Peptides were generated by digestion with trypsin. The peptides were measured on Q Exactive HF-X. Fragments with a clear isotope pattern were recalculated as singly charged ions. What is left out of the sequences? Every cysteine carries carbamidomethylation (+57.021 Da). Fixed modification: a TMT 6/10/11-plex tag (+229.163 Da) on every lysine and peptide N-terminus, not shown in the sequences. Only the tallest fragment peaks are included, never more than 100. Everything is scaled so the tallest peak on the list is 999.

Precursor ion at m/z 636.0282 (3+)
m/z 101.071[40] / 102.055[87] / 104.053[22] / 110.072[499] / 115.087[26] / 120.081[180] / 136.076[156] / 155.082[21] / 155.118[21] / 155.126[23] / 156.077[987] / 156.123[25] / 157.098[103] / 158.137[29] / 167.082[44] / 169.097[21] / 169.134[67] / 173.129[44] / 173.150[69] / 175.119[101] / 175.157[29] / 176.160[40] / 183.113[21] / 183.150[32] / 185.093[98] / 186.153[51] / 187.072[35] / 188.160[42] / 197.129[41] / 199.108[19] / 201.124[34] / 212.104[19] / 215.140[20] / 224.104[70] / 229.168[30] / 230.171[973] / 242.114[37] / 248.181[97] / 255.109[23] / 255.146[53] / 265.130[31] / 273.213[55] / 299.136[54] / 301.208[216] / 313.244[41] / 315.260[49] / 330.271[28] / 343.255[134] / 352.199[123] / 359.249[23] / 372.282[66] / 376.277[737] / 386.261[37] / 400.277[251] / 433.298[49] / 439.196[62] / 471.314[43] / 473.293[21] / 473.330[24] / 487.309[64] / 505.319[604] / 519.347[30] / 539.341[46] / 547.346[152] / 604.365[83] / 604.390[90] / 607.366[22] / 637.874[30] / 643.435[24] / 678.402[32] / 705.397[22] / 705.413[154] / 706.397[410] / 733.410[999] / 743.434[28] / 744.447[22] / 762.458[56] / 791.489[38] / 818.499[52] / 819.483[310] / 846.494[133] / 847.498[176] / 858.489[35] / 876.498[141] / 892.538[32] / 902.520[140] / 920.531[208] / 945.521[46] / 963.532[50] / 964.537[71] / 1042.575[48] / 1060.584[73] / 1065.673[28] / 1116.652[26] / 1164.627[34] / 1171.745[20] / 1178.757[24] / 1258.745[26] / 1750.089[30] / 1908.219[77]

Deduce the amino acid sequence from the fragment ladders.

The 3+ precursor ion, m/z 636.0282, has neutral mass 1905.063 Da.

The y series goes from the C-terminus, and its starting value is water plus a proton (19.018):
y1 376.277: +357.259 = K(+229.16)
y2 505.319: +129.042 = E
y3 604.390: +99.071 = V
y5 762.458: +158.068 = possibly A + S, or G + T (order not shown)
y6 819.483: +57.025 = G
y7 876.498: +57.015 = G
y8 963.532: +87.034 = S
y9 1060.584: +97.052 = P
Step from the last y ion to MH+: 845.49 = a gap that this step does not resolve

From a start of one proton (1.007), the b ions read from the N-terminal end:
b1 301.208: +300.201 = A with the terminal +229.16
b2 400.277: +99.069 = V
b3 547.346: +147.069 = F
b4 604.365: +57.019 = G
b5 733.410: +129.045 = E
b6 846.494: +113.084 = L/I

Sequence with mass gaps: AVFGELPSGG{158.068}VEK. Each L may be isoleucine.

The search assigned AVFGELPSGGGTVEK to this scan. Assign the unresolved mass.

- GT: calculated 158.069, observed 158.068
Calculated mass 1905.061 Da; observed 1905.063 Da.

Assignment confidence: 99%
Assignments:
immonium E 102.055
immonium F 120.081
int PS-CO 157.098
int PS-H2O 167.082
int TV-CO 173.129
int TV-H2O 183.113
int PS 185.093
int GE 187.072
int TV 201.124
int PSG-H2O 224.104
intact tag 230.171
int PSG 242.114
a1 273.213
int PSGG 299.136
b1 301.208
y1-NH3 359.249
a2 372.282
y1 376.277
b2 400.277
y2-H2O 487.309
y2 505.319
a3 519.347
b3 547.346
b4 604.365
y3 604.390
a5 705.413
b5 733.410
y5-H2O 744.447
y5 762.458
a6 818.499
y6 819.483
b6 846.494
y7-H2O 858.489
y7 876.498
y8-H2O 945.521
y8 963.532
y9-H2O 1042.575
y9 1060.584